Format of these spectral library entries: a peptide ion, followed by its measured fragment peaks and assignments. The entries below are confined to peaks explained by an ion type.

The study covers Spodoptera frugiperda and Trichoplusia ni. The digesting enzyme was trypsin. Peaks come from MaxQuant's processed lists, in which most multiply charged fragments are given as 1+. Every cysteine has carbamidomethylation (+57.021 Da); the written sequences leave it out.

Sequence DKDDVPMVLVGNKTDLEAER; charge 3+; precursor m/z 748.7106
175.119 = 443 "y1" | 201.104 = 476 "int. PM-CO" | 226.119 = 2013 "b2-H2O" | 229.100 = 1384 "int. PM" | 244.129 = 474 "b2" | 328.168 = 1844 "int. VPM"
359.155 = 513 "b3" | 441.254 = 1525 "int. PMVL" | 474.185 = 573 "b4" | 545.258 = 469 "a5" | 573.252 = 518 "b5" | 617.320 = 1531 "y5"
732.353 = 672 "y6" | 801.342 = 610 "b7" | 833.393 = 2827 "y7" | 943.471 = 555 "y17++" | 961.486 = 431 "y8" | 1132.553 = 4336 "y10"
1231.629 = 4773 "y11" | 1344.721 = 2278 "y12" | 1671.875 = 10000 "y15" | 2001.008 = 2153 "y18" | 2244.126 = 1266 "p"
Assignment confidence: 0.99

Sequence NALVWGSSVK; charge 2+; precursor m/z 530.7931
129.102 = 205 "y1-H2O" | 130.086 = 113 "y1-NH3" | 147.113 = 378 "y1" | 157.134 = 148 "int. AL-CO" | 158.093 = 3555 "a2" | 159.092 = 478 "W immonium"
169.061 = 101 "b2-NH3" | 185.129 = 232 "int. AL" | 185.165 = 540 "int. LV-CO" | 186.088 = 3503 "b2" | 213.160 = 242 "int. LV" | 246.182 = 278 "y2"
271.177 = 789 "a3" | 281.161 = 501 "b3-H2O" | 282.144 = 739 "b3-NH3" | 286.156 = 307 "int. VW" | 299.172 = 5264 "b3" | 333.214 = 611 "y3"
343.176 = 102 "int. VWG" | 398.240 = 515 "b4" | 418.173 = 111 "int. WGSS" | 420.246 = 612 "y4" | 459.262 = 152 "y5-H2O" | 477.267 = 3174 "y5"
584.319 = 111 "b5" | 645.335 = 338 "y6-H2O" | 646.324 = 334 "y6-NH3" | 663.347 = 10000 "y6" | 744.405 = 304 "y7-H2O" | 762.415 = 9653 "y7"
857.490 = 199 "y8-H2O" | 875.500 = 6201 "y8" | 946.537 = 579 "y9"
Assignment confidence: 0.99

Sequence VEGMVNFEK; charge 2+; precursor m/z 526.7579
120.081 = 361 "F immonium" | 129.102 = 321 "y1-H2O" | 147.113 = 518 "y1" | 201.123 = 4902 "a2" | 214.119 = 349 "int. VN" | 229.118 = 2147 "b2"
234.126 = 103 "int. NF-CO" | 258.145 = 164 "a3" | 262.119 = 156 "int. NF" | 276.156 = 397 "y2" | 277.121 = 121 "int. FE" | 286.141 = 769 "b3"
288.136 = 157 "int. GMV" | 361.190 = 121 "int. VNF" | 391.159 = 143 "int. NFE" | 402.179 = 109 "int. GMVN" | 423.226 = 889 "y3" | 520.245 = 268 "y4-NH3"
537.267 = 2009 "y4" | 636.336 = 1514 "y5" | 767.377 = 344 "y6" | 824.397 = 10000 "y7" | 935.427 = 1128 "y8-H2O" | 953.440 = 4460 "y8"
Assignment confidence: 0.99